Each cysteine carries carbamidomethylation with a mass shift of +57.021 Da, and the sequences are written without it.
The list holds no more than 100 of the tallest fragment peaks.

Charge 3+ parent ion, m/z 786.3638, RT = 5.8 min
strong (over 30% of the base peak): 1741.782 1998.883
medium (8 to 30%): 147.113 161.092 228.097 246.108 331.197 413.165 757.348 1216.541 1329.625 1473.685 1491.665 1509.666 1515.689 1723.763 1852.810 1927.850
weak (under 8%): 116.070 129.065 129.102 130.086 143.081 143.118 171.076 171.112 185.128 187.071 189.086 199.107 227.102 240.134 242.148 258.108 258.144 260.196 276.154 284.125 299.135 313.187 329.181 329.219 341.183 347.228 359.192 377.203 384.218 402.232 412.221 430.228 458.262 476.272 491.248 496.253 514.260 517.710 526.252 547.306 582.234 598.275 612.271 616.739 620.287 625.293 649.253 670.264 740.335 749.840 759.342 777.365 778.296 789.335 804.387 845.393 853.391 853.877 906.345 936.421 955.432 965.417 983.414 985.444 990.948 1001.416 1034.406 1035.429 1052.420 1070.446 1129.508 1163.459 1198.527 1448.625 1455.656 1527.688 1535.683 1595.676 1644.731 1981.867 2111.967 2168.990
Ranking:
  TSGLAGEPEGELSKEDHENTEK, probability 99%
Modifications: none
Formula: C96H153N27O42
Bond coverage: 17 of 21
Identified fragments: 129.065 (int AG) | 129.102 (y1-H2O) | 130.086 (y1-NH3) | 143.118 (int GL-CO) | 147.113 (y1) | 161.092 (a2) | 171.076 (b2-H2O) | 171.112 (int GL) | 185.128 (int LA) | 187.071 (int GE) | 189.086 (b2) | 199.107 (int EP-CO) | 227.102 (int EP) | 228.097 (b3-H2O) | 242.148 (int GLA) | 246.108 (b3) | 258.108 (int AGE) | 258.144 (y2-H2O) | 276.154 (y2) | 284.125 (int GEP) | 329.181 (int SGLA) | 329.219 (int LSK) | 331.197 (a4) | 341.183 (b4-H2O) | 359.192 (b4) | 377.203 (y3) | 402.232 (a5) | 412.221 (b5-H2O) | 413.165 (int GEPE) | 430.228 (b5) | 458.262 (int ELSK) | 491.248 (y4) | 526.252 (int PEGEL) | 620.287 (y5) | 749.840 (y13-NH3(2+)) | 757.348 (y6) | 990.948 (b19(2+)) | 1001.416 (y8) | 1129.508 (y9) | 1198.527 (y10-H2O) | 1216.541 (y10) | 1329.625 (y11) | 1515.689 (y13) | 1644.731 (y14) | 1723.763 (y15-H2O) | 1741.782 (y15) | 1852.810 (y16-H2O) | 1927.850 (y17) | 1981.867 (y18-NH3) | 1998.883 (y18) | 2111.967 (y19) | 2168.990 (y20)

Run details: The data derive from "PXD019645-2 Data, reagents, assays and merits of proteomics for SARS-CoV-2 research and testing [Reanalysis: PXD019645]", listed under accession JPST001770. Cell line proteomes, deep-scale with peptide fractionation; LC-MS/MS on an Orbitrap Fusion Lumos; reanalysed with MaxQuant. The digesting enzyme was trypsin. Measurements were performed with Orbitrap Fusion Lumos as the instrument.